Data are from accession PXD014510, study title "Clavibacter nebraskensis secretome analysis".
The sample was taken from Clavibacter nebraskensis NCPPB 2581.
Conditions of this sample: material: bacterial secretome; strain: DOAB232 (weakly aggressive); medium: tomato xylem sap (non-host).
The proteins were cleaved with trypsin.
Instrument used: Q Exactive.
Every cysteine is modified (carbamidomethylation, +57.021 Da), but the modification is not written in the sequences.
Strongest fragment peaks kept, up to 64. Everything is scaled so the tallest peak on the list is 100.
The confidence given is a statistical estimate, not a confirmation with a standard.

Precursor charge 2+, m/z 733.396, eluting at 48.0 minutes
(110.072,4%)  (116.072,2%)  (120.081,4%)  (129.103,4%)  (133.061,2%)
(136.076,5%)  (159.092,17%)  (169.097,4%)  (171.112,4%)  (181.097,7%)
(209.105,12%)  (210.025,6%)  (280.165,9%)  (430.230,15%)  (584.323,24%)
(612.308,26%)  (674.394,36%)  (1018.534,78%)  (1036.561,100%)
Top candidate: HAPAILAFTNPTVN (70%) / other (30%)
Precursor neutral mass: 1464.777 Da
Marked peaks: 133.06 y1; 430.23 y4; 209.11 b2; 674.39 b7; 1036.56 b10; 169.10 int AP; 110.07 H immonium; 120.08 F immonium